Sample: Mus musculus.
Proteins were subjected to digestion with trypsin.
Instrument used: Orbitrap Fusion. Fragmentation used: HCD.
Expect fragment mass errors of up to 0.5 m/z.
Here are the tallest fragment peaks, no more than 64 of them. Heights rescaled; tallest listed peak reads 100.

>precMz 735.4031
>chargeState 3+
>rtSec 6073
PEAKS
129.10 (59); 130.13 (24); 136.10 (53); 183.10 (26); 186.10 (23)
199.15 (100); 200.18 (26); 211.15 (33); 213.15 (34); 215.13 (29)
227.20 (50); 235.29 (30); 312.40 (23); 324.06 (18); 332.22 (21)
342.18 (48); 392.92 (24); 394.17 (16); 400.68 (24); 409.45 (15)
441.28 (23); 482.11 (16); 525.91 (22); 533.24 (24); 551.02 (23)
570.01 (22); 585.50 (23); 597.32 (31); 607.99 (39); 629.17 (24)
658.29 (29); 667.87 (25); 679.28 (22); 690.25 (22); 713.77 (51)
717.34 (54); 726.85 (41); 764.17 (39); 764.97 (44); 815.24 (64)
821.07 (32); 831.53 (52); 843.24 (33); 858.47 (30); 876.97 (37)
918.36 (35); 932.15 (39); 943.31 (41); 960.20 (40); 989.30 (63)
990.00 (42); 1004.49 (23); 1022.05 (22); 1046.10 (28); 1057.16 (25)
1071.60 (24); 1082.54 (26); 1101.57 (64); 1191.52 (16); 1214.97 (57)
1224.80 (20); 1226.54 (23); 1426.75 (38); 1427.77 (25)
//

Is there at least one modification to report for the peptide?
Modifications to report: none.

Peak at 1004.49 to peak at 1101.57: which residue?
Subtraction gives 97.08, which matches the residue mass of proline (P) (97.05).

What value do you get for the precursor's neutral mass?
With 1.00728 as the proton mass, (m/z − 1.00728) × 3 = 2203.187 Da.

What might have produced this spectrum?
ILDFSTTPDLPDQVLRVFK
Posterior probability: 0.99

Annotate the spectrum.
129.10 y1-H2O, 199.15 a2, 227.20 b2, 324.06 b3-H2O, 332.22 y5^2, 342.18 b3, 607.99 y10^2, 658.29 b12^2, 713.77 y12^2, 764.17 y13^2, 815.24 y14^2, 858.47 y15^2, 932.15 y16^2, 989.30 y17^2, 1004.49 y8, 1046.10 y18^2, 1101.57 y9, 1426.75 y12, 1427.77 y12 iso1

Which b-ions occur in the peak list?
b2, b3 and b12.

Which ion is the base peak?
The signal at m/z 199.15 is annotated a2: the first 2 residues (IL), charge 1+, minus CO.